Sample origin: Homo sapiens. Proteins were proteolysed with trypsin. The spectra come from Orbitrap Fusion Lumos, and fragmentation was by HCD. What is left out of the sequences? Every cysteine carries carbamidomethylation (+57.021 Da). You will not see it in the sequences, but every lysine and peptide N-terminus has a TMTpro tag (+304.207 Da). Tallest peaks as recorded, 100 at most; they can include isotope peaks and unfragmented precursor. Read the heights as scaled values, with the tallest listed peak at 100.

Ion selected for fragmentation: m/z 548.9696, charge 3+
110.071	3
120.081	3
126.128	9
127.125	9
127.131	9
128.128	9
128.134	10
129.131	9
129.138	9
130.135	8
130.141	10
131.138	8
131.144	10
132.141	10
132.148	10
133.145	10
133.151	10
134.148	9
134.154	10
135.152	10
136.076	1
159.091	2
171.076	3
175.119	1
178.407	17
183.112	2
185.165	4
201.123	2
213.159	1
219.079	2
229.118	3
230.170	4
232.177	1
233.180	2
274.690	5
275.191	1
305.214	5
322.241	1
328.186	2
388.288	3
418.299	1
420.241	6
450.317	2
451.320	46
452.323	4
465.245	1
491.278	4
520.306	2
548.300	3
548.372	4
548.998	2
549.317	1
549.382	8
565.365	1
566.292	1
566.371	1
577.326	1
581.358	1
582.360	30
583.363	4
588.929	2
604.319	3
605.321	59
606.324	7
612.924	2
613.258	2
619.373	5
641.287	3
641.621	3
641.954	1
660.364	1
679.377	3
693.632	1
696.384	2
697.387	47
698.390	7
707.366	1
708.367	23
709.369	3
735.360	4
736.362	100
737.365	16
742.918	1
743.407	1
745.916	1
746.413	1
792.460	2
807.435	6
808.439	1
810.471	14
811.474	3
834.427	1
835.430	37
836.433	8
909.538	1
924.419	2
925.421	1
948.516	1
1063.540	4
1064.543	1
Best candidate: DAGGMVIDMK (99%)
Modifications: only the fixed ones
Chemical formula: C58[13C]14H123N13[15N]4O21S2
Calculated mass: 1643.8872 Da
Precursor mass error: -0.1 ppm
Matched intensity: 84%
Cleavages seen: 8 of 9
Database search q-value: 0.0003
Measured neutral mass: 1643.887 Da
Residues whose order the peaks leave open: none
What each peak is: reporter ion 126.128; reporter ion 127.125; reporter ion 127.131; reporter ion 128.128; reporter ion 128.134; reporter ion 129.131; reporter ion 129.138; reporter ion 130.135; reporter ion 130.141; reporter ion 131.138; reporter ion 131.144; reporter ion 132.141; reporter ion 132.148; reporter ion 133.145; reporter ion 133.151; reporter ion 134.148; reporter ion 134.154; reporter ion 135.152; int(VI-CO) 185.165; int(ID-CO) 201.123; int(VI) 213.159; int(ID) 229.118; whole tag 305.214; int(VID) 328.186; b(1) 420.241; y(1) 451.320; y(1) iso1 452.323; b(2) 491.278; a(3) 520.306; a(4) 577.326; y(2) 582.360; y(2) iso1 583.363; b(4) 605.321; b(4) iso1 606.324; y(3)-H2O 679.377; y(3) 697.387; y(3) iso1 698.390; a(5) 708.367; a(5) iso1 709.369; b(5) 736.362; b(5) iso1 737.365; y(4)-H2O 792.460; a(6) 807.435; a(6) iso1 808.439; y(4) 810.471; y(4) iso1 811.474; b(6) 835.430; b(6) iso1 836.433; y(5) 909.538; b(7) 948.516; b(8) 1063.540; b(8) iso1 1064.543